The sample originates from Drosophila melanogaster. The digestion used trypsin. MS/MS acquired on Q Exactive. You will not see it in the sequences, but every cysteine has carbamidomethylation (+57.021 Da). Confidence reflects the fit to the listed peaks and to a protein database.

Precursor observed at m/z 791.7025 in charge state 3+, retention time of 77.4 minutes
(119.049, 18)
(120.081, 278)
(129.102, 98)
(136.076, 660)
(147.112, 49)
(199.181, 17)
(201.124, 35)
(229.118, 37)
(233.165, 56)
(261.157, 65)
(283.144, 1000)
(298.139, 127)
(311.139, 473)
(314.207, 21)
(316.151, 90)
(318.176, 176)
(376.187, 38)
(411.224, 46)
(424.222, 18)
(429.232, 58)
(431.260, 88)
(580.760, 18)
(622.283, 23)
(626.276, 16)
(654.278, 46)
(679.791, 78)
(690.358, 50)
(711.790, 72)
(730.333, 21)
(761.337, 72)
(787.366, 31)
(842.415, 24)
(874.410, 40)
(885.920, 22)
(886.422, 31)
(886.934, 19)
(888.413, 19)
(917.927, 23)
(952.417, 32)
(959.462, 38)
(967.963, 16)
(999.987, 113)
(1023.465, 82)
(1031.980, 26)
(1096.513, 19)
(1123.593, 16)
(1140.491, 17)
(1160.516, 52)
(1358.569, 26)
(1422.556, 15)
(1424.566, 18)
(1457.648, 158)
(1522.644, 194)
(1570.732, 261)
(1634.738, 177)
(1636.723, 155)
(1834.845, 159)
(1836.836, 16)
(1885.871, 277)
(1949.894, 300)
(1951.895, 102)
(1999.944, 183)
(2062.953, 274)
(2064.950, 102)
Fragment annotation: y1 (147.11), y2 (261.16), y3 (318.18), y4 (431.26), y6 (690.36), y8 (952.42), y9 (1023.47), y10 (1160.52), y10++ (580.76), y11++ (654.28), y12++ (711.79), y14 (1634.74), y15++ (874.41), y16 (1834.85), y16++ (917.93), y18 (2062.95), y18++ (1031.98), b2 (311.14), b3 (424.22), b5 (626.28), y1-H2O (129.10), y7-H2O (787.37), y9-CH4SO (959.46), y11-CH4SO++ (622.28), y12-CH4SO++ (679.79), y13-CH4SO (1457.65), y14-CH4SO (1570.73), y15-CH4SO++ (842.42), y17-CH4SO (1885.87), y18-CH4SO++ (999.99), y19-H2O++ (1096.51), a2 (283.14), SI internal (201.12), ID internal (229.12), IDS-H2O internal (298.14), SII internal (314.21), IDS internal (316.15), FID internal (376.19), IDSI internal (429.23), imm(F) (120.08), imm(Y) (136.08)
Peptide: YFIDSIIVDM(+15.99)HAM(+15.99)DCVLGNK
Estimated probability: 99%
Modified residues: oxidation on M10 and oxidation on M13 | Chemical formula: C103H161N25O33S3 | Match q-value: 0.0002 | Protein's organism: Drosophila melanogaster